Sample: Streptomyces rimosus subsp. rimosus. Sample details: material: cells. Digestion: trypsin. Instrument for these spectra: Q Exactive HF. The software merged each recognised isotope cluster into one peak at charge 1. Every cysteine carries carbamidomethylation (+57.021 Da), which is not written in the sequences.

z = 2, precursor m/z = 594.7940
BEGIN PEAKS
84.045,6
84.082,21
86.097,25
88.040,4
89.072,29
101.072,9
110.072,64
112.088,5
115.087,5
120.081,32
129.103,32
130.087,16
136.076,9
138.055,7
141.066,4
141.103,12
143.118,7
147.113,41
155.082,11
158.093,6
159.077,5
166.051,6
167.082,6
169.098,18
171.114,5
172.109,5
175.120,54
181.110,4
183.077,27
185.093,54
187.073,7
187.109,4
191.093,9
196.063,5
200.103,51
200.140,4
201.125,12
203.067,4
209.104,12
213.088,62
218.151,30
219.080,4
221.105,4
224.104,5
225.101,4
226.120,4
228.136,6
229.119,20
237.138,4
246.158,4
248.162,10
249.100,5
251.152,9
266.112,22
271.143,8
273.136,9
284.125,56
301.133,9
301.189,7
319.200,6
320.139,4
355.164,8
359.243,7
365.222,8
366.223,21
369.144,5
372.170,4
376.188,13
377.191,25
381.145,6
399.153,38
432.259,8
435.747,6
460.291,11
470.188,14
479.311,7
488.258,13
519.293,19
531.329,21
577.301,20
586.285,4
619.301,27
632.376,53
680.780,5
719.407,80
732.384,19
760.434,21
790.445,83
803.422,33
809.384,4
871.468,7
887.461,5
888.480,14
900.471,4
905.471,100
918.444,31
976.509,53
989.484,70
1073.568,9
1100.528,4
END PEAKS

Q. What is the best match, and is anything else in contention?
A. {"DPADASTATALR": "99%"}

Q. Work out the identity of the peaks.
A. 905.471 is y9 | 790.445 is y8 | 719.407 is y7 | 213.088 is b2 | 284.125 is b3 | 185.093 is a2 | 175.120 is y1 | 632.376 is y6 | 976.509 is y10 | 399.153 is b4 | 86.097 is imm(L/I) | 266.112 is b3-H2O | 531.329 is y5 | 169.098 is internal-PA | 470.188 is b5 | 141.103 is internal-PA-CO | 460.291 is y4 | 1073.568 is y11 | 355.164 is internal-PADA | 187.073 is internal-AD | 359.243 is y3 | 158.093 is y1-NH3 | 381.145 is b4-H2O | 159.077 is internal-AS | 112.088 is imm(R-NH3) | 887.461 is y9-H2O | 141.066 is internal-AS-H2O | 586.285 is p-NH3 2+ | 88.040 is a1